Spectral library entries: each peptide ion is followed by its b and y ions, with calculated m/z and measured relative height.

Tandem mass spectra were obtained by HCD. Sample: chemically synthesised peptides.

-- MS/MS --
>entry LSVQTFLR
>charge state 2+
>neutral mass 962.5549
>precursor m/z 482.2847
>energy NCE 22
mass/charge	I	annotation
175.119	12	y1
201.123	57	b2
288.203	9	y2
300.192	5	b3
332.692	9	y5²⁺
382.227	68	y6²⁺
425.743	6	y7²⁺
428.250	11	b4
435.271	19	y3
529.298	4	b5
536.319	74	y4
664.378	100	y5
763.446	72	y6
850.478	64	y7

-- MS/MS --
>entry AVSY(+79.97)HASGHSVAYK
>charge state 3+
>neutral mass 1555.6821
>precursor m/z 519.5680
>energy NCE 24
mass/charge	I	annotation
147.113	2	y1
171.113	10	b2
495.695	2	b9²⁺
528.765	4	y10²⁺
567.314	3	y5
624.264	4	b12²⁺
650.280	5	y11²⁺
693.796	100	y12²⁺
705.796	3	b13²⁺
743.330	6	y13²⁺
848.426	1	y8

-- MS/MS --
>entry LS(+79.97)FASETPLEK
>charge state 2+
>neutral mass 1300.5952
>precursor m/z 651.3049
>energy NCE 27
mass/charge	I	annotation
147.113	13	y1
276.155	9	y2
281.090	15	b2
389.239	2	y3
428.158	5	b3
437.729	4	y8²⁺
486.292	55	y4
499.195	4	b4
511.264	3	y9²⁺
587.340	33	y5
716.383	23	y6
803.415	100	y7
874.452	69	y8
1021.520	27	y9
1188.518	8	y10

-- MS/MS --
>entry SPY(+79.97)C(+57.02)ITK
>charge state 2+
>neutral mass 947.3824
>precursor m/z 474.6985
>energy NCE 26
mass/charge	I	annotation
147.113	8	y1
185.092	5	b2
248.160	7	y2
361.245	1	y3
428.122	1	b3
431.182	100	y6²⁺
521.275	4	y4
588.152	4	b4
701.236	4	b5
764.305	22	y5
802.284	3	b6
861.358	7	y6

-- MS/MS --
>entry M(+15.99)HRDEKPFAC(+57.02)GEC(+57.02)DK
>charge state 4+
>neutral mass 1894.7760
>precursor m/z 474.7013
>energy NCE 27
mass/charge	I	annotation
147.113	15	y1
221.105	8	b3²⁺
262.140	8	y2
278.618	5	b4²⁺
285.102	2	b2
304.621	2	y5²⁺
343.140	2	b5²⁺
376.847	20	b9³⁺
384.636	25	y6²⁺
407.187	5	b6²⁺
420.155	2	y7²⁺
422.170	32	y3
430.190	18	b10³⁺
449.197	5	b11³⁺
455.714	2	b7²⁺
492.212	8	b12³⁺
529.248	12	b8²⁺
537.901	20	y13³⁺
542.215	5	y9²⁺
551.213	15	y4
564.766	35	b9²⁺
583.587	25	y14³⁺
608.234	100	y5
644.782	8	b10²⁺
673.292	10	b11²⁺
685.272	2	b5
737.814	10	b12²⁺
768.265	38	y6
813.367	2	b6
839.302	8	y7

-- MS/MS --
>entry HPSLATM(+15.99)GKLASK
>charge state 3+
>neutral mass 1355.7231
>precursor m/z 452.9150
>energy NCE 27
mass/charge	I	annotation
147.113	16	y1
234.145	11	y2
235.119	40	b2
253.640	1	b5²⁺
302.195	2	y6²⁺
305.182	6	y3
375.713	6	y7²⁺
418.266	10	y4
426.236	13	y8²⁺
435.235	9	b4
461.755	5	y9²⁺
470.239	4	b9²⁺
506.272	17	b5
518.297	11	y10²⁺
526.781	3	b10²⁺
546.361	3	y5
561.813	30	y11²⁺
603.382	24	y6
605.816	8	b12²⁺
607.320	7	b6
610.339	100	y12²⁺
750.418	9	y7
754.355	2	b7
811.377	2	b8
851.466	9	y8
922.503	7	y9
1035.587	3	y10
1122.619	2	y11

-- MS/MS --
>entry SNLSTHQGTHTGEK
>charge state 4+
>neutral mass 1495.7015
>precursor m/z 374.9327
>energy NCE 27
mass/charge	I	annotation
147.113	38	y1
202.082	69	b2
217.616	2	y4²⁺
276.155	2	y2
286.145	15	y5²⁺
315.166	4	b3
332.162	36	y9³⁺
333.177	26	y3
365.180	17	y7²⁺
365.844	61	y10³⁺
388.851	29	b11³⁺
394.855	85	y11³⁺
429.209	12	y8²⁺
432.549	44	y12³⁺
434.225	52	y4
497.739	92	y9²⁺
548.263	55	y10²⁺
571.283	17	y5
582.773	32	b11²⁺
591.779	100	y11²⁺
648.321	7	y12²⁺
672.331	4	y6
729.353	32	y7
857.411	21	y8
994.470	2	y9

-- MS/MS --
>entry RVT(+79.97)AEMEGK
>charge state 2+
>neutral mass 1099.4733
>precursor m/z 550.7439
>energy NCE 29
mass/charge	I	annotation
147.113	43	y1
204.134	100	y2
256.177	17	b2
333.177	11	y3
437.191	10	b3
464.217	20	y4
508.228	5	b4
637.271	23	b5
664.297	30	y6
768.311	19	b6
897.354	39	b7
954.375	12	b8

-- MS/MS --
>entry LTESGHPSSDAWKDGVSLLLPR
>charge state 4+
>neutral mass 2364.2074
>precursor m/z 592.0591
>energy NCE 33
mass/charge	I	annotation
175.119	23	y1
215.139	40	b2
272.172	29	y2
385.256	33	y3
488.235	7	b5
498.340	41	y4
549.338	17	y10²⁺
611.424	18	y5
626.667	11	y17³⁺
674.685	26	y19³⁺
677.896	7	y12²⁺
698.456	77	y6
717.699	36	y20³⁺
751.382	42	y21³⁺
778.925	12	y14²⁺
822.441	19	y15²⁺
854.546	46	y8
870.968	100	y16²⁺
969.573	83	y9
1011.524	11	y19²⁺
1082.475	8	b11
1097.668	21	y10